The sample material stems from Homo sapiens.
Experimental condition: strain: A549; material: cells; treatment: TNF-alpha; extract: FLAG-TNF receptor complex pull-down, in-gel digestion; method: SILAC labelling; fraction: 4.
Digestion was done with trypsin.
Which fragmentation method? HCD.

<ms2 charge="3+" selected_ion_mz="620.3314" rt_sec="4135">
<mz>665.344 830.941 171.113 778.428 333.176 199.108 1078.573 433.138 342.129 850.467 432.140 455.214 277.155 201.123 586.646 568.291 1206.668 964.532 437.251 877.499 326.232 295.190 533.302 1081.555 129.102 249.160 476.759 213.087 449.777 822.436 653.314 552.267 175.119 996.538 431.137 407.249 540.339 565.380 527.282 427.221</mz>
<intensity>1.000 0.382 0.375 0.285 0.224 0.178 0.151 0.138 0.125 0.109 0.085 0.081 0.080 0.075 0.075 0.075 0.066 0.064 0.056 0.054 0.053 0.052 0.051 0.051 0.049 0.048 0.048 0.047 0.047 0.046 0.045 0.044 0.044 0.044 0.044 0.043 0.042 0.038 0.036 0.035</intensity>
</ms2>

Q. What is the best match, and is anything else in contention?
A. TPPDEIKNSVLPMVYR
Confidence: 99%
Next best: -

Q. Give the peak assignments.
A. {"175.119": "y1", "437.251": "y3", "568.291": "y4", "665.344": "y5", "333.176": "y5++", "778.428": "y6", "877.499": "y7", "964.532": "y8", "1078.573": "y9", "1206.668": "y10", "830.941": "y14++", "586.646": "y15+++", "199.108": "b2", "653.314": "b6", "1081.555": "b10", "171.113": "a2", "213.087": "int(PD)", "342.129": "int(PDE)", "455.214": "int(PDEI)", "552.267": "int(PPDEI)"}